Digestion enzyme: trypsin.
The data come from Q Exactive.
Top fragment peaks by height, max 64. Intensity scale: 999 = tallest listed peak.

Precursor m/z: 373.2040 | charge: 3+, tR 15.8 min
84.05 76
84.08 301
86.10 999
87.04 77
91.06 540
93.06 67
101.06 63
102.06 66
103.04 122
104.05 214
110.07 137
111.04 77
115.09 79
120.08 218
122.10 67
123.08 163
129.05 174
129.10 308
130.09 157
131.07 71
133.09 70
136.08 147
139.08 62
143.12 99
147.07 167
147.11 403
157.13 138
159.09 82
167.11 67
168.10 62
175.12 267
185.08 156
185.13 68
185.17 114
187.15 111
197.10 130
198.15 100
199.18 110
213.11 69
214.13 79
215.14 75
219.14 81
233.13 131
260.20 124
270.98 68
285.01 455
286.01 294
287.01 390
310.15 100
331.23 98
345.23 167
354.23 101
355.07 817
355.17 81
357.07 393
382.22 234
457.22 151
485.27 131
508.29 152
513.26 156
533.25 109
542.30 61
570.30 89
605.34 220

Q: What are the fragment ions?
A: 175.12 y1, 345.23 y3, 508.29 y4, 605.34 y5, 214.13 b2, 382.22 b4, 513.26 b5, 197.10 b2-NH3, 354.23 a4, 485.27 a5, 86.10 imm L/I, 104.05 imm M, 136.08 imm Y

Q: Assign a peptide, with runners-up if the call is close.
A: GRPAMPYGLR 99%

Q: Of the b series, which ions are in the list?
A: b2, b4 and b5.